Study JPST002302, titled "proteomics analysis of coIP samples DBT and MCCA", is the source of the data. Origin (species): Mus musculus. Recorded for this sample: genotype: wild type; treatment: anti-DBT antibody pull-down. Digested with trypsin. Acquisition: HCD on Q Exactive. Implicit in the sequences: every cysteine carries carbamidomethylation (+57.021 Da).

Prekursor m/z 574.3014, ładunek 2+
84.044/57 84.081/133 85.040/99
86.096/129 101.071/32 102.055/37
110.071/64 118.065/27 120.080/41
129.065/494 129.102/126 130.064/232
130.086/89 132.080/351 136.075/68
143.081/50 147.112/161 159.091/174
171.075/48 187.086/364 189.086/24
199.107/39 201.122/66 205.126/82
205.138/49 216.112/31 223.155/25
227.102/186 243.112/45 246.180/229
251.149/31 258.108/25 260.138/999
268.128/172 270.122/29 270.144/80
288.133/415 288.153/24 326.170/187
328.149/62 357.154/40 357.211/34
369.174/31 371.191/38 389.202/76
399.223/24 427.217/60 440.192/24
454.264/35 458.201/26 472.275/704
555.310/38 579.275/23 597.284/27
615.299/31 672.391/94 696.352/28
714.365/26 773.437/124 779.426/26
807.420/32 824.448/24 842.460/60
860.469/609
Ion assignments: 147.112 y1+, 246.180 y2+, 472.275 y4+, 672.391 y6+, 773.437 y7+, 860.469 y8+, 288.133 b2+, 129.102 y1-H2O+, 130.086 y1-NH3+, 357.211 y3-H2O+, 454.264 y4-H2O+, 555.310 y5-H2O+, 842.460 y8-H2O+, 270.122 b2-H2O+, 357.154 b3-H2O+, 458.201 b4-H2O+, 260.138 a2+, 171.075 int ST-H2O, 189.086 int ST, 199.107 int TP, 201.122 int TV, 227.102 int PE, 270.144 int STV-H2O, 288.153 int STV, 326.170 int PEV, 328.149 int TPE, 389.202 int STVT, 399.223 int TVTP, 427.217 int VTPE, 84.044 E-H2O immonium, 84.081 K-NH3 immonium, 102.055 E immonium, 159.091 W immonium
Best match: TWSTVTPEVK
Probability: 99%
Modified residues: none; Chemical formula: C52H82N12O17; Calculated mass: 1146.5921 Da; Precursor error: -3.3 ppm; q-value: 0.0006; Source protein: Titin (Ttn, A2ASS6); Location: 20533-20542; Protein's organism: Mus musculus; Precursor neutral mass: 1146.588 Da; Order not fixed by the main ion series: T1-W2, V5-T6, P7-E8